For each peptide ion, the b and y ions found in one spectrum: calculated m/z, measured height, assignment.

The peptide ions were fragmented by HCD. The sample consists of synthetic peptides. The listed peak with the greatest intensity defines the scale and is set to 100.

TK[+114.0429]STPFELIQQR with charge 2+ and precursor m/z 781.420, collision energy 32
mz=175.119 int=7 = y1
mz=303.178 int=5 = y2
mz=344.193 int=19 = b2
mz=431.225 int=23 = b3
mz=515.788 int=2 = y8²⁺
mz=532.273 int=7 = b4
mz=544.320 int=8 = y4
mz=566.306 int=2 = b9²⁺
mz=657.404 int=12 = y5
mz=730.896 int=2 = y11²⁺
mz=786.447 int=7 = y6
mz=905.436 int=1 = b7
mz=933.515 int=6 = y7
mz=1030.568 int=100 = y8
mz=1131.604 int=24 = b9
mz=1218.648 int=80 = y10

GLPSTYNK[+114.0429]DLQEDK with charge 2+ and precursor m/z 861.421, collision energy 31
mz=147.113 int=6 = y1
mz=171.113 int=3 = b2
mz=262.140 int=13 = y2
mz=268.166 int=2 = b3
mz=391.182 int=9 = y3
mz=519.241 int=8 = y4
mz=552.270 int=2 = y8²⁺
mz=632.325 int=13 = y5
mz=633.802 int=3 = y9²⁺
mz=684.326 int=6 = y10²⁺
mz=727.842 int=6 = y11²⁺
mz=747.352 int=14 = y6
mz=776.368 int=100 = y12²⁺
mz=788.368 int=1 = b13²⁺
mz=832.910 int=1 = y13²⁺
mz=989.490 int=10 = y7
mz=1103.533 int=17 = y8
mz=1266.596 int=13 = y9
mz=1367.644 int=7 = y10
mz=1454.676 int=7 = y11
mz=1551.729 int=5 = y12

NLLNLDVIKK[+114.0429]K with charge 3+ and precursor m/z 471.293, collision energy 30
mz=147.113 int=9 = y1
mz=228.134 int=55 = b2
mz=341.218 int=10 = b3
mz=365.253 int=9 = y5²⁺
mz=389.251 int=16 = y2
mz=422.766 int=10 = y6²⁺
mz=479.308 int=24 = y7²⁺
mz=517.346 int=19 = y3
mz=536.330 int=71 = y8²⁺
mz=592.872 int=100 = y9²⁺
mz=630.430 int=24 = y4
mz=649.414 int=8 = y10²⁺
mz=729.498 int=15 = y5
mz=844.525 int=37 = y6
mz=957.609 int=16 = y7
mz=1071.652 int=4 = y8

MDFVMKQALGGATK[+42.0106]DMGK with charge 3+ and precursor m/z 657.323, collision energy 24
mz=147.113 int=11 = y1
mz=247.075 int=28 = b2
mz=361.181 int=10 = y6²⁺
mz=394.143 int=11 = b3
mz=453.721 int=8 = y9²⁺
mz=493.212 int=9 = b4
mz=510.263 int=10 = y10²⁺
mz=620.307 int=9 = y5
mz=721.355 int=27 = y6
mz=739.379 int=50 = y14²⁺
mz=788.913 int=51 = y15²⁺
mz=849.413 int=21 = y8
mz=862.447 int=62 = y16²⁺
mz=906.435 int=100 = y9
mz=919.961 int=51 = y17²⁺
mz=951.443 int=31 = b8
mz=1019.519 int=9 = y10
mz=1064.527 int=8 = b9

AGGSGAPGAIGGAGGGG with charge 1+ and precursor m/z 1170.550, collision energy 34
mz=133.061 int=3 = y2
mz=186.087 int=3 = b3
mz=190.082 int=3 = y3
mz=247.104 int=9 = y4
mz=273.119 int=3 = b4
mz=318.141 int=6 = y5
mz=330.141 int=10 = b5
mz=375.162 int=8 = y6
mz=401.178 int=15 = b6
mz=432.184 int=28 = y7
mz=498.231 int=6 = b7
mz=545.268 int=18 = y8
mz=555.252 int=11 = b8
mz=616.305 int=5 = y9
mz=626.289 int=24 = b9
mz=673.326 int=4 = y10
mz=739.373 int=8 = b10
mz=770.379 int=100 = y11
mz=796.395 int=2 = b11
mz=841.416 int=3 = y12
mz=853.416 int=2 = b12
mz=924.453 int=2 = b13

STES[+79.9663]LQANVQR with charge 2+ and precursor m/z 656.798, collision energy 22
mz=175.119 int=24 = y1
mz=189.087 int=14 = b2
mz=303.178 int=30 = y2
mz=402.246 int=27 = y3
mz=516.289 int=51 = y4
mz=562.758 int=38 = y9²⁺
mz=587.326 int=100 = y5
mz=715.385 int=97 = y6
mz=726.271 int=13 = b6
mz=828.469 int=13 = y7
mz=995.467 int=27 = y8
mz=1010.419 int=14 = b9

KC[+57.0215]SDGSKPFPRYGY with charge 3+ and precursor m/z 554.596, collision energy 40
mz=182.081 int=15 = y1
mz=239.103 int=4 = y2
mz=289.133 int=10 = b2
mz=328.164 int=4 = y5²⁺
mz=376.165 int=4 = b3
mz=450.224 int=4 = y7²⁺
mz=491.192 int=8 = b4
mz=548.213 int=2 = b5
mz=558.267 int=4 = y4
mz=635.245 int=8 = b6
mz=655.320 int=98 = y5
mz=763.340 int=6 = b7
mz=767.343 int=4 = y13²⁺
mz=802.388 int=27 = y6
mz=899.441 int=100 = y7
mz=1027.536 int=2 = y8

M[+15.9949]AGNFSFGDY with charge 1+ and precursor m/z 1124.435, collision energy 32
mz=182.081 int=19 = y1
mz=219.080 int=100 = b2
mz=276.101 int=19 = b3
mz=297.108 int=19 = y2
mz=354.130 int=16 = y3
mz=390.144 int=88 = b4
mz=501.198 int=24 = y4
mz=537.213 int=93 = b5
mz=588.230 int=16 = y5
mz=624.245 int=16 = b6
mz=735.298 int=8 = y6

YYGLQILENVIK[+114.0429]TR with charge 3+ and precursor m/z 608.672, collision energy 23
mz=175.119 int=3 = y1
mz=259.656 int=1 = y3²⁺
mz=276.167 int=10 = y2
mz=316.198 int=12 = y4²⁺
mz=327.134 int=31 = b2
mz=365.732 int=5 = y5²⁺
mz=384.155 int=9 = b3
mz=422.754 int=4 = y6²⁺
mz=487.275 int=8 = y7²⁺
mz=497.239 int=5 = b4
mz=518.305 int=29 = y3
mz=543.817 int=9 = y8²⁺
mz=600.359 int=10 = y9²⁺
mz=625.298 int=8 = b5
mz=631.389 int=67 = y4
mz=664.388 int=12 = y10²⁺
mz=720.930 int=6 = y11²⁺
mz=730.457 int=8 = y5
mz=738.382 int=17 = b6
mz=749.441 int=100 = y12²⁺
mz=830.973 int=21 = y13²⁺
mz=844.500 int=16 = y6
mz=851.466 int=7 = b7
mz=973.543 int=12 = y7
mz=980.509 int=5 = b8
mz=1086.627 int=8 = y8
mz=1094.552 int=15 = b9
mz=1193.620 int=8 = b10

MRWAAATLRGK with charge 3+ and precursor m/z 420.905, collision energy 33
mz=147.113 int=46 = y1
mz=204.134 int=8 = y2
mz=237.163 int=3 = y4²⁺
mz=273.136 int=9 = b4²⁺
mz=287.687 int=16 = y5²⁺
mz=288.149 int=23 = b2
mz=308.655 int=3 = b5²⁺
mz=323.206 int=11 = y6²⁺
mz=360.235 int=13 = y3
mz=473.319 int=48 = y4
mz=474.228 int=20 = b3
mz=529.290 int=3 = b9²⁺
mz=545.265 int=84 = b4
mz=565.333 int=5 = y10²⁺
mz=574.367 int=100 = y5
mz=616.302 int=66 = b5
mz=645.404 int=65 = y6
mz=687.340 int=23 = b6
mz=716.441 int=21 = y7
mz=787.478 int=4 = y8

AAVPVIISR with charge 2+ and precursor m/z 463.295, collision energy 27
mz=143.081 int=10 = b2
mz=242.150 int=10 = b3
mz=262.151 int=2 = y2
mz=342.724 int=100 = y6²⁺
mz=375.235 int=5 = y3
mz=392.258 int=9 = y7²⁺
mz=488.319 int=20 = y4
mz=587.388 int=7 = y5
mz=684.440 int=67 = y6
mz=783.509 int=2 = y7

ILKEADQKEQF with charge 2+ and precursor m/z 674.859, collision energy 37
mz=166.086 int=73 = y1
mz=227.175 int=64 = b2
mz=294.145 int=46 = y2
mz=355.270 int=31 = b3
mz=484.313 int=100 = b4
mz=551.282 int=88 = y4
mz=555.350 int=20 = b5
mz=561.775 int=97 = y9²⁺
mz=670.377 int=39 = b6
mz=679.341 int=75 = y5
mz=794.368 int=46 = y6
mz=798.436 int=19 = b7
mz=865.405 int=59 = y7
mz=994.448 int=85 = y8
mz=1055.573 int=24 = b9
mz=1122.543 int=76 = y9

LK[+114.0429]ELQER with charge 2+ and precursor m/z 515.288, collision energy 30
mz=175.119 int=11 = y1
mz=304.162 int=7 = y2
mz=356.229 int=9 = b2
mz=432.220 int=13 = y3
mz=458.746 int=36 = y6²⁺
mz=485.272 int=10 = b3
mz=545.304 int=26 = y4
mz=598.356 int=3 = b4
mz=674.347 int=100 = y5
mz=726.414 int=1 = b5
mz=855.457 int=2 = b6
mz=916.485 int=18 = y6